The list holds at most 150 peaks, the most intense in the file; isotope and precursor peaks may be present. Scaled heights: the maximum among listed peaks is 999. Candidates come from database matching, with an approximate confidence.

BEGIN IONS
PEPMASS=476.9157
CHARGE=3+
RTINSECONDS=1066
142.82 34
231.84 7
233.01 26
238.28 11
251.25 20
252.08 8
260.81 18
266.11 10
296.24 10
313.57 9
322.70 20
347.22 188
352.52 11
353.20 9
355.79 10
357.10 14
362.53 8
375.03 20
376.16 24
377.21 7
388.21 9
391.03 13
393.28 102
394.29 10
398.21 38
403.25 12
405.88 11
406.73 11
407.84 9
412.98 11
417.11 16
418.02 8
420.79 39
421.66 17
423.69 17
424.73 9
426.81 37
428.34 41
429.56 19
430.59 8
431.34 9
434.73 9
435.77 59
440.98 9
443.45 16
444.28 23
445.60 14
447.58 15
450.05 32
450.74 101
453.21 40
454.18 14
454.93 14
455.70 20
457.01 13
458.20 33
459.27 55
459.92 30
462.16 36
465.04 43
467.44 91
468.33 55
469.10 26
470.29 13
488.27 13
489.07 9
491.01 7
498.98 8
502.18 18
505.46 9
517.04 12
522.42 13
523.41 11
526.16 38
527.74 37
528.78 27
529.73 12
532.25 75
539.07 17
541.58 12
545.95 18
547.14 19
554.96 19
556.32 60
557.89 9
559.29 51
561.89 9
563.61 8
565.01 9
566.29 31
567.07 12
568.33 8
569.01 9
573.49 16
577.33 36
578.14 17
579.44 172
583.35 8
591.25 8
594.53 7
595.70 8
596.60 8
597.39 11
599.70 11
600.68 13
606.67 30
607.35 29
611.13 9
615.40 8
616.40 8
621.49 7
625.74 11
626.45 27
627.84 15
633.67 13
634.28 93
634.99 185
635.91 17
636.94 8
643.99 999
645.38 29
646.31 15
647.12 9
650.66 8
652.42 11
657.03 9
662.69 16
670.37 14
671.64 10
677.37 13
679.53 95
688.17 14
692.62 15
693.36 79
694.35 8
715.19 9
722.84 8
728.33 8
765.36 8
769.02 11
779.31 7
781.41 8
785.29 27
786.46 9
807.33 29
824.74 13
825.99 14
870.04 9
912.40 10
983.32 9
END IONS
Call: AAETRDPEALVEK, probability 99%
Elemental formula: C60H101N17O23
Precursor mass error: -0.2 ppm
Explained intensity: 45%
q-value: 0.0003
Protein match: Sel1 domain protein repeat-containing protein (Amuc_2163, B2UPU2)
Organism: Akkermansia muciniphila
Measured neutral mass: 1427.725 Da
Order taken from the database: T4-R5, P7-E8, A9-L10, E12-K13
Fragment ions:
- 347.22: y9-H2O+++ or y9-NH3+++
- 393.28: y7++
- 435.77: b8++
- 450.74: y8++
- 527.74: b10++
- 559.29: y5+
- 577.33: b11++
- 579.44: y10++
- 634.99: y11-H2O++
- 643.99: y11++
- 679.53: y12++

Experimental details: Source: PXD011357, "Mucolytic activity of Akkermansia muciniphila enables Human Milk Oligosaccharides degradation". The specimen is from Akkermansia muciniphila ATCC BAA-835. The sample: strain: Muc T (ATCC BAA-835); material: cells; genotype: wild type; medium: basal medium with 0.5% purified mucin; time: 15 h. Proteins were digested with trypsin. The instrument in this experiment was LTQ Orbitrap; ions were fragmented by CID. Fragment tolerance: 0.5 m/z.